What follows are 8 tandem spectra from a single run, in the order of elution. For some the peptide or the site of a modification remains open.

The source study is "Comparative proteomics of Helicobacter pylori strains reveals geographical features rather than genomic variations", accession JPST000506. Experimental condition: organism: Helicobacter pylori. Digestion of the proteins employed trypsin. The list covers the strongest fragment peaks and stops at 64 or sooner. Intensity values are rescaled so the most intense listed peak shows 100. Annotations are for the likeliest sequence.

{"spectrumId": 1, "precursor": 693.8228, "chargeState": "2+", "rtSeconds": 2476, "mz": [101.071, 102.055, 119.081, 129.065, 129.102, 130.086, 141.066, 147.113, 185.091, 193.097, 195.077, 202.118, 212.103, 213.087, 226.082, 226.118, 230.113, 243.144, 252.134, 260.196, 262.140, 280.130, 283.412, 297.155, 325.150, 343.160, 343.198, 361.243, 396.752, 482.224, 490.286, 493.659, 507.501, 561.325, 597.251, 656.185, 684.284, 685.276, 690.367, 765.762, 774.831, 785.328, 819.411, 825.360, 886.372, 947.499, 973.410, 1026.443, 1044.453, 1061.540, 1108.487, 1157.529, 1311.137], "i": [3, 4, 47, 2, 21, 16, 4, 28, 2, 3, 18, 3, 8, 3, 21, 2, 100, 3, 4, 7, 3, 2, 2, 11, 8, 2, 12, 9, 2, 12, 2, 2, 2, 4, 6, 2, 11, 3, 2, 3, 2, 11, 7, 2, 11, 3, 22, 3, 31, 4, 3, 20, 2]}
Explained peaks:
- 230.113: b2
- 1044.453: y9
- 147.113: y1
- 973.410: y8
- 129.102: y1-H2O
- 1157.529: y10
- 130.086: y1-NH3
- 343.198: b3
- 482.224: y3
- 684.284: y5
- 785.328: y6
- 886.372: y7
- 212.103: b2-H2O
- 597.251: y4
- 1026.443: y9-H2O
- 202.118: a2
- 213.087: b2-NH3
- 101.071: immonium Q
Suggested sequence: TQIASTTSDYD[Carbamidomethyl]K - tentative, 50% or TQIASTTSD[Carbamidomethyl]YDK - doubtful, 10%
The doubt is over which residue is modified.

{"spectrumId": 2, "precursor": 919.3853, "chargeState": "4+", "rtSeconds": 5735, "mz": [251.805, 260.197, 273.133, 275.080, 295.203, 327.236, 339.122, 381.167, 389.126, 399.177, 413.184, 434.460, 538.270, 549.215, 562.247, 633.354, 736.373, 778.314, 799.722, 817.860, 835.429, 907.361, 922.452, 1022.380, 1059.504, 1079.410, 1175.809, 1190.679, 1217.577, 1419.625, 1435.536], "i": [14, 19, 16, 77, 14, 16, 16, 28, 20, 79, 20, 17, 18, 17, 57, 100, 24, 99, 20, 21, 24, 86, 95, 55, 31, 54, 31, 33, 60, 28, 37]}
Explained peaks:
- 633.354: y6
- 922.452: y9
- 275.080: internal C[Carbamidomethyl]GG
- 1217.577: y12
- 1022.380: b8
- 1079.410: b9
- 1435.536: b13-NH3
- 1059.504: y10
- 835.429: y8
- 389.126: internal NC[Carbamidomethyl]GG
- 260.197: y2
Suggested sequence: DFHYTDENGNGTTINC[Carbamidomethyl]GGSTNSNGTHSSN[Deamidated]GTNTLK picked at isotope +1 - tentative, 60%

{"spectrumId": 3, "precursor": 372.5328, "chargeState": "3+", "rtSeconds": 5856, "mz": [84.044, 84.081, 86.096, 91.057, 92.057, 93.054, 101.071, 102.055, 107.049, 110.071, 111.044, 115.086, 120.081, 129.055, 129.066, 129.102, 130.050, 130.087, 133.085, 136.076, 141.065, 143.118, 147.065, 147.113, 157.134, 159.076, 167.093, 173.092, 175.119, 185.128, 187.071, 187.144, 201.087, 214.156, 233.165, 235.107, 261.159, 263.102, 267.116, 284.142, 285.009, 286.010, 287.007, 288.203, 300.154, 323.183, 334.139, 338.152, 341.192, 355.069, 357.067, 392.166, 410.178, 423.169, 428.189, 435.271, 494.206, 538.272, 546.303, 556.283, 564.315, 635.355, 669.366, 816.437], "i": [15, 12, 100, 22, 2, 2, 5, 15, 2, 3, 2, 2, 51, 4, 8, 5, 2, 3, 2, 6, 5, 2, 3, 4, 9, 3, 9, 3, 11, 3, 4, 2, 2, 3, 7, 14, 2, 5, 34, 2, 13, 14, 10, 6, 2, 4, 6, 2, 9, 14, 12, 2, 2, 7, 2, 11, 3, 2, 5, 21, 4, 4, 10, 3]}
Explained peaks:
- 86.096: immonium L/I
- 120.081: immonium F
- 556.283: y4
- 84.044: immonium Q-NH3
- 84.081: immonium K-NH3
- 669.366: y5
- 341.192: y2
- 157.134: a2
- 334.139: internal ADF
- 101.071: immonium Q
- 129.102: y1-H2O
- 147.113: y1
- 323.183: y2-H2O
- 185.128: b2
- 130.087: y1-NH3
- 110.071: immonium H
- 816.437: y6
- 300.154: b3
- 538.272: y4-H2O
- 410.178: internal SQH[Carbamidomethyl]
- 392.166: internal SQH[Carbamidomethyl]-H2O
Suggested sequence: LADFLSQH[Carbamidomethyl]K - leaning, 75%

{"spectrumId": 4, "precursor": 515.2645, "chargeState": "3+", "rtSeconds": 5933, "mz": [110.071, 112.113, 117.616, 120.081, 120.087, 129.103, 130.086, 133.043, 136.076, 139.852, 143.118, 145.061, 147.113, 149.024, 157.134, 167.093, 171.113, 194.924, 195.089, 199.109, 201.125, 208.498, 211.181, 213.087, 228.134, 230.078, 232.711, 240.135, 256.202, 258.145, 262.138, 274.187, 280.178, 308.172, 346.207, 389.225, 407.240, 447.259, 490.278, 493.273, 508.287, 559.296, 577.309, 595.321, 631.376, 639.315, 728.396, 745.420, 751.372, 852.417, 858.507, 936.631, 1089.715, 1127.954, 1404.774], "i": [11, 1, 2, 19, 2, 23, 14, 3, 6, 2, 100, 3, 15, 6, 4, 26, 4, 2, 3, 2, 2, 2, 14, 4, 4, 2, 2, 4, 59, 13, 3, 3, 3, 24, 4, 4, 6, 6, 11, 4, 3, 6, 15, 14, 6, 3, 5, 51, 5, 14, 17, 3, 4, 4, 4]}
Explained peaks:
- 167.093: a1
- 308.172: b2
- 129.103: y1-H2O
- 120.081: immonium F
- 147.113: y1
- 577.309: b5-H2O
- 130.086: y1-NH3
- 595.321: b5
- 852.417: y7
- 258.145: y2-NH3
- 490.278: b4-H2O
- 110.071: immonium H
- 407.240: b3
- 751.372: y6
- 346.207: y3
- 389.225: b3-H2O
- 493.273: y4
- 280.178: a2
- 508.287: b4
- 195.089: b1
Suggested sequence: [Carbamidomethyl]-HLVTSPTEEFAQK - leaning, 65% or H[Carbamidomethyl]LVTSPTEEFAQK - doubtful, 20%
The doubt is over which residue is modified.

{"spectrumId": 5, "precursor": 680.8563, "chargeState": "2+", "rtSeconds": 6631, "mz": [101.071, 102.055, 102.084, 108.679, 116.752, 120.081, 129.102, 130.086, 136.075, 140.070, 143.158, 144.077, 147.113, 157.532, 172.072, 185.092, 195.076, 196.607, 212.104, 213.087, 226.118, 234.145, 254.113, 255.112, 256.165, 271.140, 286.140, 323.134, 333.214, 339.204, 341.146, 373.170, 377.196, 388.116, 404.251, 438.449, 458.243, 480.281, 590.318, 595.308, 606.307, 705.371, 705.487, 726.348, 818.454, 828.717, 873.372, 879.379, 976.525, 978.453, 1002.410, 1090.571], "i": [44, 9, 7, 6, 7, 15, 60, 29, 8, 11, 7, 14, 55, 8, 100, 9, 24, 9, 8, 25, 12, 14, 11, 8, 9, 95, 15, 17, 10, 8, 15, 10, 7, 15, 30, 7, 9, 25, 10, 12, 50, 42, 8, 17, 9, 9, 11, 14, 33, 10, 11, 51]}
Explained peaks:
- 172.072: b2
- 271.140: b3
- 129.102: y1-H2O
- 147.113: y1
- 1090.571: y11
- 606.307: y6
- 705.371: y7
- 976.525: y10
- 404.251: y4
- 130.086: y1-NH3
- 286.140: internal N[Deamidated]GL
- 234.145: y2
- 144.077: a2
- 254.113: b3-NH3
- 373.170: internal SN[Deamidated]GL
- 818.454: y8
Suggested sequence: NGVNGTLVSN[Deamidated]GLSK - confident, 98%
Mods: deamidation on N10 | Chemical formula: C56H97N17O22 | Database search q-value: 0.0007

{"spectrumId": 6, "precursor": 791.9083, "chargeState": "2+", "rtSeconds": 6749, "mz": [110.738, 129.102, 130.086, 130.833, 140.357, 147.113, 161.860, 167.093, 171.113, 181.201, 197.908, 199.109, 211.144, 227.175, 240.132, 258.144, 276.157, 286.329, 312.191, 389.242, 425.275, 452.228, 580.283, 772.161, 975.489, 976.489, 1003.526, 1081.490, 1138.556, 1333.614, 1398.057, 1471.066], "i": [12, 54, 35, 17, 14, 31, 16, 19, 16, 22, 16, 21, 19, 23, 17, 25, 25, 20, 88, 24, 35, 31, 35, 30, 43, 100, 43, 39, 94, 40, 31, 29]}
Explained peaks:
- 129.102: y1-H2O
- 1003.526: y9
- 1081.490: b10
- 580.283: b5
- 130.086: y1-NH3
- 147.113: y1
- 452.228: b4
- 258.144: b2
- 276.157: y2
- 389.242: y3
- 240.132: b2-H2O
- 171.113: b1
Suggested sequence: [Carbamidomethyl]-ISGHQALDSDILEK - leaning, 80%

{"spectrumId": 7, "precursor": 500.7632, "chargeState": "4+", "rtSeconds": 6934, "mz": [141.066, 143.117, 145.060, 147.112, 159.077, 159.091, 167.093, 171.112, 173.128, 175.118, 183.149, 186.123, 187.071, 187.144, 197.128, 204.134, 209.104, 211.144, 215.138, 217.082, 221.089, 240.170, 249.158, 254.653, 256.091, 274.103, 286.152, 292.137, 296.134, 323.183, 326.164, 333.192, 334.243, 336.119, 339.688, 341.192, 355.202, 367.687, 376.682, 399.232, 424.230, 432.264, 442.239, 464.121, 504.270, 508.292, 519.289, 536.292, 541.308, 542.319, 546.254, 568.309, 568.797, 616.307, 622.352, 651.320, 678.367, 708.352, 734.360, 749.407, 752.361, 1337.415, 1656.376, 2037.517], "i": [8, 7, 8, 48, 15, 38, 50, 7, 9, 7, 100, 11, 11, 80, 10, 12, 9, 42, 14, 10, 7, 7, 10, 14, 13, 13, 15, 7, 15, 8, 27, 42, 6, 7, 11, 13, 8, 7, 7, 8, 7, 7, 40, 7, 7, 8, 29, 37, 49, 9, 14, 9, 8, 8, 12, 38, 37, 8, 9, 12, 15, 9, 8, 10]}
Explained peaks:
- 541.308: y4
- 147.112: y1
- 442.239: y3
- 651.320: b5
- 678.367: y5
- 536.292: b4
- 326.164: b5^2
- 286.152: b2
- 752.361: b6
- 274.103: internal GES
- 256.091: internal GES-H2O
- 341.192: y2
- 749.407: y6
- 339.688: y5^2
- 734.360: b6-H2O
- 323.183: y2-H2O
- 399.232: b3
- 424.230: y3-H2O
- 367.687: b6-H2O^2
Suggested sequence: ERLHDTIGESLAHVTH[Carbamidomethyl]K - leaning, 65% or ERLHDTIGESLAHVTHK[Carbamidomethyl] - doubtful, 5%
The doubt is over which residue is modified.

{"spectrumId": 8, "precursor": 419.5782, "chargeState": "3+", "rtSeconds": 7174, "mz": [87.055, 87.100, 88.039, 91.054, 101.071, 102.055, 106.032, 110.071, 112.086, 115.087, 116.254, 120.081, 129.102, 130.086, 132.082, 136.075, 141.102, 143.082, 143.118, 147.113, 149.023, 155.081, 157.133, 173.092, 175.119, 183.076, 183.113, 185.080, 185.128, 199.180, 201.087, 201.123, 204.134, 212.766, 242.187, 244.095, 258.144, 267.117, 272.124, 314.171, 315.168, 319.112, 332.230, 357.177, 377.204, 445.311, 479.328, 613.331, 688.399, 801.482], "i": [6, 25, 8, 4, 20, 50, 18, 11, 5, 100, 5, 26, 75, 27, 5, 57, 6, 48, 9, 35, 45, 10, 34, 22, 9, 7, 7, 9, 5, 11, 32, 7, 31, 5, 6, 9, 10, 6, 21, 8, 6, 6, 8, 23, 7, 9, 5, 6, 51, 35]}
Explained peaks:
- 115.087: a2
- 129.102: y1-H2O
- 688.399: y5
- 102.055: immonium E
- 143.082: b2
- 801.482: y6
- 147.113: y1
- 130.086: y1-NH3
- 357.177: internal INE
- 272.124: b3
- 445.311: y3
- 332.230: y2
- 314.171: internal EAI
- 87.055: immonium N
Suggested sequence: AAEAIINELK[Carbamidomethyl]K - leaning, 75%